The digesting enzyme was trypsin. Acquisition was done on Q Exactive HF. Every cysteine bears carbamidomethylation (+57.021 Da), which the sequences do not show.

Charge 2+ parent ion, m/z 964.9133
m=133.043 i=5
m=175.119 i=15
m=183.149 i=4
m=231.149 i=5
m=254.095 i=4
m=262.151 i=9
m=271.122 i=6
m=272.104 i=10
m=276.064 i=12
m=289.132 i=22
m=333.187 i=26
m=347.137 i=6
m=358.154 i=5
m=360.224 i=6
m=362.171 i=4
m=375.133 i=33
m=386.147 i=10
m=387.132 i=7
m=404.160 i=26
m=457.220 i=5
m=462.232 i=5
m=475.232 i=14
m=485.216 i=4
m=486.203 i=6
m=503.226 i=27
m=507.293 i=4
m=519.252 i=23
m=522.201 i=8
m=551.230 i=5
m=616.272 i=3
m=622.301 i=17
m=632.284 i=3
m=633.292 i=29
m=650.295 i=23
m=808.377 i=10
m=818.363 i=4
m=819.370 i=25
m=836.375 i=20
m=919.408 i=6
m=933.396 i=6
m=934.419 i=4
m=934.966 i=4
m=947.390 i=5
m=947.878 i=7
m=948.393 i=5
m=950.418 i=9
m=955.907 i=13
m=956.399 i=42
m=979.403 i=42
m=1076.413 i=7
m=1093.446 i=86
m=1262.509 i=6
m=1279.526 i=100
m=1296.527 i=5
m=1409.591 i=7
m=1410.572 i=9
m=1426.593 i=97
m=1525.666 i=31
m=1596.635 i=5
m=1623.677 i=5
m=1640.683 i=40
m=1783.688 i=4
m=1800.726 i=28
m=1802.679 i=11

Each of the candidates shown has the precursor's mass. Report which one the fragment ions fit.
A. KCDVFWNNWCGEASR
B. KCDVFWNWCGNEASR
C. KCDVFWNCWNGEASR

C fits best. b and y ions matched to peaks: 20 for A, 20 for B and 23 for C.

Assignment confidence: confident, 99%
Peak assignments: 175.119 is y1 | 262.151 is y2 | 333.187 is y3 | 462.232 is y4 | 519.252 is y5 | 633.292 is y6 | 819.370 is y7 | 979.403 is y8 | 1093.446 is y9 | 1279.526 is y10 | 1426.593 is y11 | 1525.666 is y12 | 1640.683 is y13 | 1800.726 is y14 | 289.132 is b2 | 404.160 is b3 | 503.226 is b4 | 650.295 is b5 | 836.375 is b6 | 950.418 is b7 | 1296.527 is b9 | 1410.572 is b10 | 1596.635 is b12 | 616.272 is y6-NH3 | 1076.413 is y9-NH3 | 1262.509 is y10-NH3 | 1783.688 is y14-NH3 | 271.122 is b2-H2O | 272.104 is b2-NH3 | 386.147 is b3-H2O | 387.132 is b3-NH3 | 485.216 is b4-H2O | 486.203 is b4-NH3 | 632.284 is b5-H2O | 818.363 is b6-H2O | 933.396 is b7-NH3 | 475.232 is a4 | 622.301 is a5 | 808.377 is a6 | 955.907 is precursor-H2O++ | 956.399 is precursor-NH3++ | 276.064 is int CD | 362.171 is int DVF | 375.133 is int CDV | 522.201 is int CDVF | 133.043 is Imm-C(cam)